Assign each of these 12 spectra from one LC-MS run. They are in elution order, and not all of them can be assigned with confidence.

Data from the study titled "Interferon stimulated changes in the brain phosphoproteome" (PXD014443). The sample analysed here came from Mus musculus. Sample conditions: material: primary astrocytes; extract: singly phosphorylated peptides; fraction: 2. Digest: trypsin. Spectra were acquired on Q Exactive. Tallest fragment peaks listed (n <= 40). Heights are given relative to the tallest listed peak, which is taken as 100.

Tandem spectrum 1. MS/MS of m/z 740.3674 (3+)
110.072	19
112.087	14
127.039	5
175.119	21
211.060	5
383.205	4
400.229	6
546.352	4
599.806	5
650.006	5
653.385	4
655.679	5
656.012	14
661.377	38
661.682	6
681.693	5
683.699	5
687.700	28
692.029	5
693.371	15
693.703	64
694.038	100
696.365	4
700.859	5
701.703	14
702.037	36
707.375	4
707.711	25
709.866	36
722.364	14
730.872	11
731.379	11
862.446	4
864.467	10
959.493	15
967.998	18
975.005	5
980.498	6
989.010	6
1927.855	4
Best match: (itraq4)-EK(itraq4)DHSSSRPSS(ph)PRPQR (tentative); alternatively (itraq4)-EK(itraq4)DHS(ph)SSRPSSPRPQR (speculative); alternatively (itraq4)-EK(itraq4)DHSS(ph)SRPSSPRPQR (speculative); alternatively (itraq4)-EK(itraq4)DHSSS(ph)RPSSPRPQR (speculative)
Annotation, taking the likeliest candidate: Imm-H at 110.07, Imm-R-NH3 at 112.09, y1 at 175.12, y3-NH3 at 383.21, y3 at 400.23, b2 at 546.35, b8-NH3^2 at 599.81, y5 at 653.39, b3 at 661.38, parent-H3PO4^3 at 707.71, y13-H3PO4^2 at 730.87, y13-H3PO4^2 M+1 at 731.38

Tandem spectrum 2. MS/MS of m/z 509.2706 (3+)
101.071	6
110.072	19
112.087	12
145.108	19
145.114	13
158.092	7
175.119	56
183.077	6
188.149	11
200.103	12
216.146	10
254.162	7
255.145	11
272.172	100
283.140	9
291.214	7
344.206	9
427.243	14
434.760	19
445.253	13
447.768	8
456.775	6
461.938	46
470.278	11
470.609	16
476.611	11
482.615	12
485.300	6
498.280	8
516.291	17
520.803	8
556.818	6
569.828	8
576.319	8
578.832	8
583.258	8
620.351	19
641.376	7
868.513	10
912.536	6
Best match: (itraq4)-AQTAPTK(itraq4)TS(ph)PR (good)
Mods: an iTRAQ 4-plex tag on the N-terminus, an iTRAQ 4-plex tag on K7 and phosphorylation on S9 | Bonds covered: 6 of 10 | Protein match: E3 ubiquitin-protein ligase TRIP12 (Trip12, G5E870) | Protein positions: 1452-1462 | Order not fixed by the main ion series: P5-S9
Annotation: Imm-Q at 101.07, Imm-R-NH3 at 112.09, intact tag at 145.11, y1-NH3 at 158.09, y1 at 175.12, a1 at 188.15, b1 at 216.15, y2-H2O at 254.16, y2-NH3 at 255.15, y2 at 272.17, b2 at 344.21, b3-H2O at 427.24, b3 at 445.25, y7-H3PO4^2 at 456.78, parent-H3PO4^3 at 476.61, b4-H2O at 498.28, b4 at 516.29, b9-H3PO4^2 at 578.83, y7-H3PO4 at 912.54

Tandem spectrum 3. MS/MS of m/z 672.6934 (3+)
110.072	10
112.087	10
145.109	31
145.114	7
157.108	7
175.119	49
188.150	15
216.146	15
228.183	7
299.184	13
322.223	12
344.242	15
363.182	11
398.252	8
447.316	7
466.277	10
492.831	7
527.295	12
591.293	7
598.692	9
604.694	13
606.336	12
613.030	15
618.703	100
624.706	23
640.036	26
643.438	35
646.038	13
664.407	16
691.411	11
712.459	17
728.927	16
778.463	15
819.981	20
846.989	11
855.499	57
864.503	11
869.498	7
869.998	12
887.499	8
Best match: (itraq4)-AM(ox)VESQQK(itraq4)S(ph)PVK(itraq4)R (firm)
Mods: an iTRAQ 4-plex tag on the N-terminus, oxidation on M2, an iTRAQ 4-plex tag on K8, phosphorylation on S9 and an iTRAQ 4-plex tag on K12 | Bonds covered: 6 of 12 | Protein match: Dystonin (Dst, Q91ZU6) | Protein positions: 1373-1385 | Order not fixed by the main ion series: V3-E4, S5-S9, P10-V11
Annotation: Imm-R-NH3 at 112.09, intact tag at 145.11, y1-H2O at 157.11, y1 at 175.12, a1 at 188.15, b1 at 216.15, b2-CH4SO at 299.18, y4^2 at 322.22, b2 at 363.18, b3-CH4SO at 398.25, y2 at 447.32, y6-H3PO4^2 at 492.83, b4-CH4SO at 527.30, b4 at 591.29, parent-H3PO4^3 at 640.04, y4 at 643.44, y9-H3PO4^2 at 664.41, y5-H3PO4 at 712.46, y10-H3PO4^2 at 728.93, y11-H3PO4^2 at 778.46

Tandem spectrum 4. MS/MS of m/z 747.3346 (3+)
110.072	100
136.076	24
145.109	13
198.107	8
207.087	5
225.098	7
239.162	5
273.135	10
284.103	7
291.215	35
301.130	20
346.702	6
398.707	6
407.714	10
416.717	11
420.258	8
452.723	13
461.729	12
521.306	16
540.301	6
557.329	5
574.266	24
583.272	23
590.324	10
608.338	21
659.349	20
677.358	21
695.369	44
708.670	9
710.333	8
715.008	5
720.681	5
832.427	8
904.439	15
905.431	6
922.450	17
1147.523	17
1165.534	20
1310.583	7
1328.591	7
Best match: (itraq4)-RQQYSDQDYHS(ph)STEK(itraq4) (fair); alternatively (itraq4)-RQQYS(ph)DQDYHSSTEK(itraq4) (speculative); alternatively (itraq4)-RQQYSDQDY(ph)HSSTEK(itraq4) (speculative); alternatively (itraq4)-RQQYSDQDYHSS(ph)TEK(itraq4) (speculative)
Protein match: Tight junction protein 2 (Tjp2, Q9Z0U1) | Protein positions: 400-414
Annotation, taking the likeliest candidate: Imm-H at 110.07, Imm-Y at 136.08, intact tag at 145.11, internal-YH-CO at 273.14, y1 at 291.22, internal-YH at 301.13, y6-H3PO4^2 at 407.71, y2 at 420.26, b6-H2O^2 at 452.72, b6^2 at 461.73, y3 at 521.31, b3-NH3 at 540.30, b3 at 557.33, b8-H2O^2 at 574.27, b8^2 at 583.27, y4-H2O at 590.32, y4 at 608.34, y5-H3PO4 at 677.36, b6-H2O at 904.44, b6-NH3 at 905.43, b6 at 922.45, b8-H2O at 1147.52, b8 at 1165.53, b9-H2O at 1310.58, b9 at 1328.59

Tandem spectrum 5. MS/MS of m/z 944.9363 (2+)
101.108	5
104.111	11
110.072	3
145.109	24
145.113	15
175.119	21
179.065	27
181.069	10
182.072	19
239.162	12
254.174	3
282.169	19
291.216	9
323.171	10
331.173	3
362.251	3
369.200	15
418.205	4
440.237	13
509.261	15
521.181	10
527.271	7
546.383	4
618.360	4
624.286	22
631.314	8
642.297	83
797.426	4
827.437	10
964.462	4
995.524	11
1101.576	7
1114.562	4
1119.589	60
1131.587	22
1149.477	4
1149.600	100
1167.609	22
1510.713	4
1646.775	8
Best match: (itraq4)-HSASDPGPAPVVNSSS(ph)R (tentative); alternatively (itraq4)-HSASDPGPAPVVNSS(ph)SR (speculative); alternatively (itraq4)-HSASDPGPAPVVNS(ph)SSR (speculative)
Protein match: Transport and Golgi organization protein 1 homolog (Mia3, Q8BI84) | Protein positions: 1751-1767
Annotation, taking the likeliest candidate: Imm-H at 110.07, intact tag at 145.11, y1 at 175.12, a1 at 254.17, b1 at 282.17, internal-PGPA at 323.17, y3-H3PO4 at 331.17, b2 at 369.20, y4-H3PO4 at 418.21, b3 at 440.24, b4-H2O at 509.26, b4 at 527.27, y6-H3PO4 at 631.31, b5 at 642.30, y8-H3PO4 at 827.44, b9 at 964.46, y10-H3PO4 at 995.52, y12-H3PO4 at 1149.60

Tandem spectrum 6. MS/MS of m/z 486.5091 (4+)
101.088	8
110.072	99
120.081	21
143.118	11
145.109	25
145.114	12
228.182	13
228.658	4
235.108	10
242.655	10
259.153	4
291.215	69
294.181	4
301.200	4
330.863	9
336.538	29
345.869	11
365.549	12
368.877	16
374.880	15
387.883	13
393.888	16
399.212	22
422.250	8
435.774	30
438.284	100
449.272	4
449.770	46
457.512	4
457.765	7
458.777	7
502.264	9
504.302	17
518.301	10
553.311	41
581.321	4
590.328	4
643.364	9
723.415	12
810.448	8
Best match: (itraq4)-NGT(ph)LNK(itraq4)HSGIDFK(itraq4) (firm)
Mods: an iTRAQ 4-plex tag on the N-terminus, phosphorylation on T3, an iTRAQ 4-plex tag on K6 and an iTRAQ 4-plex tag on K13 | Bonds covered: 6 of 12 | Protein match: Scaffold protein ILK (Ilk, O55222) | Protein positions: 179-191 | Order not fixed by the main ion series: G2-H7, G9-I10
Annotation: Imm-H at 110.07, Imm-F at 120.08, intact tag at 145.11, b1 at 259.15, y1 at 291.22, b3-H3PO4 at 399.21, y2 at 438.28, b6-H3PO4^2 at 449.77, b7-H3PO4^2 at 518.30, y3 at 553.31, b9-H3PO4^2 at 590.33, y5 at 723.42, y6 at 810.45

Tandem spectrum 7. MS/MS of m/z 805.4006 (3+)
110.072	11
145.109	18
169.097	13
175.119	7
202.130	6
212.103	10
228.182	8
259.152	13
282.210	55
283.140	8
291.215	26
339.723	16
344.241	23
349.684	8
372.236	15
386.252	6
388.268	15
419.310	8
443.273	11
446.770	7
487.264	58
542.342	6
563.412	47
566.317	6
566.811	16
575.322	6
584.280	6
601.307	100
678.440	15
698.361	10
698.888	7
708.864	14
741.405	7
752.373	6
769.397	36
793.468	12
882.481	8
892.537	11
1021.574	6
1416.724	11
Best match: (itraq4)-GGIDNPAITS(ph)DQEVDDK(itraq4)K(itraq4) (tentative); alternatively (itraq4)-GGIDNPAIT(ph)SDQEVDDK(itraq4)K(itraq4) (tentative)
Protein match: Rho GTPase-activating protein 5 (Arhgap5, P97393) | Protein positions: 1210-1227
Annotation, taking the likeliest candidate: intact tag at 145.11, internal-PA at 169.10, b1 at 202.13, internal-NP at 212.10, b2 at 259.15, y2^2 at 282.21, internal-NPA at 283.14, y1 at 291.22, y3^2 at 339.72, a3 at 344.24, b3 at 372.24, y5^2 at 446.77, b4 at 487.26, y2 at 563.41, y7-H2O^2 at 566.32, y7-NH3^2 at 566.81, y7^2 at 575.32, b5-NH3 at 584.28, b5 at 601.31, y3 at 678.44, b6 at 698.36, a7 at 741.41, b7-NH3 at 752.37, b7 at 769.40, y4 at 793.47, b8 at 882.48, y5 at 892.54, y6 at 1021.57

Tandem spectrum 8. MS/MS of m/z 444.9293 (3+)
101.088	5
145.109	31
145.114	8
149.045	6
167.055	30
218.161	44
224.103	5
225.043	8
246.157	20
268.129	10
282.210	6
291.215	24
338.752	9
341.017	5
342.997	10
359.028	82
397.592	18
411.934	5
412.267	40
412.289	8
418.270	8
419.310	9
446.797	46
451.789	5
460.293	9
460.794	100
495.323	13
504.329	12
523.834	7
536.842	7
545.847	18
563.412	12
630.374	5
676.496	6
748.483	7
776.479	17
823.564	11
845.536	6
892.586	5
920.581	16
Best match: (itraq4)-TPS(ph)FLK(itraq4)K(itraq4) (firm)
Mods: an iTRAQ 4-plex tag on the N-terminus, phosphorylation on S3, an iTRAQ 4-plex tag on K6 and an iTRAQ 4-plex tag on K7 | Bonds covered: 5 of 6 | Order not fixed by the main ion series: P2-S3
Annotation: intact tag at 145.11, a1 at 218.16, b1 at 246.16, y2^2 at 282.21, y1 at 291.22, y3^2 at 338.75, parent-H3PO4^3 at 412.27, y4^2 at 412.29, y5-H3PO4^2 at 446.80, y6-H3PO4^2 at 495.32, y2 at 563.41, y3 at 676.50, y4 at 823.56, y5-H3PO4 at 892.59

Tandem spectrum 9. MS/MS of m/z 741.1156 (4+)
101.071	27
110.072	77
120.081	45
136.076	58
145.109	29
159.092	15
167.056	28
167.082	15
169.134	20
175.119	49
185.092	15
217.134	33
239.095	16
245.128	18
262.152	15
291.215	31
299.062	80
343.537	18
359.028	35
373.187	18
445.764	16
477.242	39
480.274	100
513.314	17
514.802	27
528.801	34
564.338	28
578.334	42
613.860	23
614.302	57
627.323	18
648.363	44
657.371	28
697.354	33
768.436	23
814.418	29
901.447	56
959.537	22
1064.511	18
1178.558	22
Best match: (itraq4)-SLSK(itraq4)GES(ph)PVASPFQNYSSIHSQSR (good); alternatively (itraq4)-S(ph)LSK(itraq4)GESPVASPFQNYSSIHSQSR (speculative)
Mods: an iTRAQ 4-plex tag on the N-terminus, an iTRAQ 4-plex tag on K4 and phosphorylation on S7 | Bonds covered: 10 of 23 | Protein match: Anaphase-promoting complex subunit 1 (Anapc1, P53995) | Protein positions: 307-330 | Order not fixed by the main ion series: S1-E6, S7-V9, A10-Q14, S18-I19, S21-Q22
Annotation, taking the likeliest candidate: Imm-Q at 101.07, Imm-H at 110.07, Imm-F at 120.08, Imm-Y at 136.08, intact tag at 145.11, internal-SP-H2O at 167.08, y1 at 175.12, internal-SP at 185.09, y2-NH3 at 245.13, y2 at 262.15, y3-NH3 at 373.19, b6^2 at 445.76, y4 at 477.24, b7-H3PO4^2 at 480.27, b8-H3PO4^2 at 528.80, b9-H3PO4^2 at 578.33, b10-H3PO4^2 at 613.86, y5 at 614.30, b9^2 at 627.32, b11-H3PO4^2 at 657.37, b11-H2O^2 at 697.35, y7 at 814.42, y8 at 901.45, b7-H3PO4 at 959.54, y9 at 1064.51, y10 at 1178.56

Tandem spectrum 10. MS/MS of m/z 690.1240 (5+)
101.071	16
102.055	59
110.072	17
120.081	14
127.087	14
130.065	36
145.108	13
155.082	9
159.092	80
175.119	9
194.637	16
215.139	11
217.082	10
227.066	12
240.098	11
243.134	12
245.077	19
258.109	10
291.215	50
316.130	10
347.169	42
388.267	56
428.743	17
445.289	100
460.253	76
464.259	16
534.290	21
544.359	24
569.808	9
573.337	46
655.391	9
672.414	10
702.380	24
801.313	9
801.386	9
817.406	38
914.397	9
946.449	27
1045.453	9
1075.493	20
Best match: (itraq4)-SDLIEDEELEDTGK(itraq4)GS(ph)EDEWEQVGPK(itraq4) (tentative); alternatively (itraq4)-SDLIEDEELEDT(ph)GK(itraq4)GSEDEWEQVGPK(itraq4) (speculative)
Protein match: Ubiquitin carboxyl-terminal hydrolase 10 (Usp10, P52479) | Protein positions: 555-580
Annotation, taking the likeliest candidate: Imm-Q at 101.07, Imm-E at 102.06, internal-GP-CO at 127.09, intact tag at 145.11, internal-GP at 155.08, Imm-W at 159.09, y2^2 at 194.64, internal-IE-CO at 215.14, internal-DT at 217.08, internal-ED-H2O at 227.07, internal-EQ-H2O at 240.10, internal-IE at 243.13, internal-ED at 245.08, internal-EQ at 258.11, y1 at 291.22, internal-EW at 316.13, b2 at 347.17, y2 at 388.27, y3 at 445.29, b3 at 460.25, y4 at 544.36, b4 at 573.34, y5-NH3 at 655.39, y5 at 672.41, b5 at 702.38, b6 at 817.41, b7 at 946.45, b8 at 1075.49

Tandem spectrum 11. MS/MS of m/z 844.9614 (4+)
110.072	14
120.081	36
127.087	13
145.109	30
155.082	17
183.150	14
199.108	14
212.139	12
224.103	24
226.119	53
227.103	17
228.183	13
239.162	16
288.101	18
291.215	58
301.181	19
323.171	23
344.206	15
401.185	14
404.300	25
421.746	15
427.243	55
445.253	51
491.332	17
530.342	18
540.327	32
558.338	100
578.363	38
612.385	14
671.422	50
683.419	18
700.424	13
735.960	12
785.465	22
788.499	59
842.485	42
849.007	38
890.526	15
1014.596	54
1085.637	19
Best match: (itraq4)-AAGTLLNGPPQFSTT(ph)PEIK(itraq4)APEPLSSLK(itraq4) (good); alternatively (itraq4)-AAGTLLNGPPQFS(ph)TTPEIK(itraq4)APEPLSSLK(itraq4) (speculative)
Mods: an iTRAQ 4-plex tag on the N-terminus, phosphorylation on T15, an iTRAQ 4-plex tag on K19 and an iTRAQ 4-plex tag on K28 | Bonds covered: 15 of 27 | Protein match: CCR4-NOT transcription complex subunit 3 (Cnot3, Q8K0V4) | Protein positions: 515-542 | Order not fixed by the main ion series: A1-G3, P9-T15, P16-E17, I18-K19, P21-E22, P23-L24
Annotation, taking the likeliest candidate: Imm-F at 120.08, internal-GP-CO at 127.09, intact tag at 145.11, internal-GP at 155.08, internal-PE-CO at 199.11, internal-PQ at 226.12, internal-PE at 227.10, y1 at 291.22, internal-PPQ at 323.17, b3 at 344.21, y2 at 404.30, b4-H2O at 427.24, b4 at 445.25, y3 at 491.33, a5 at 530.34, b5-H2O at 540.33, b5 at 558.34, y4 at 578.36, internal-PEIK(itraq4) at 612.39, b6 at 671.42, internal-PEIK(itraq4)A at 683.42, y11^2 at 735.96, b7 at 785.47, y6 at 788.50, b8 at 842.49, y13^2 at 849.01, y14-H3PO4^2 at 890.53, y8 at 1014.60, y9 at 1085.64

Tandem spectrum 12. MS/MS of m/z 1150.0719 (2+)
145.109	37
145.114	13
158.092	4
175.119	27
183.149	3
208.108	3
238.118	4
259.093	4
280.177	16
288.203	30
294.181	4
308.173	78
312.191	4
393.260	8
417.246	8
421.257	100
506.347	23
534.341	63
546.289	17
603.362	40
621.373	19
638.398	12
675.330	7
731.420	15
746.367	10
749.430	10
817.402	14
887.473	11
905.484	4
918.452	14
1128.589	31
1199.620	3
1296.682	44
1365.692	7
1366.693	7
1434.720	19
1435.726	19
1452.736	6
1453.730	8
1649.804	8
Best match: (itraq4)-YLLSQSS(ph)PAPLTAAEEELR (fair); alternatively (itraq4)-YLLSQS(ph)SPAPLTAAEEELR (speculative)
Protein match: Twinfilin-1 (Twf1, Q91YR1) | Protein positions: 137-155
Annotation, taking the likeliest candidate: intact tag at 145.11, y1-NH3 at 158.09, y1 at 175.12, internal-EE at 259.09, a1 at 280.18, y2 at 288.20, internal-PLT-H2O at 294.18, b1 at 308.17, internal-PLT at 312.19, a2 at 393.26, y3 at 417.25, b2 at 421.26, a3 at 506.35, b3 at 534.34, y4 at 546.29, b4-H2O at 603.36, b4 at 621.37, y5 at 675.33, b5-H2O at 731.42, y6 at 746.37, b5 at 749.43, y7 at 817.40, b7-H3PO4 at 905.48, y8 at 918.45, y10 at 1128.59, y11 at 1199.62, y12 at 1296.68, y13-H3PO4 at 1365.69, y13-H3PO4 M+1 at 1366.69, y14-H3PO4 at 1452.74, y14-H3PO4 M+1 at 1453.73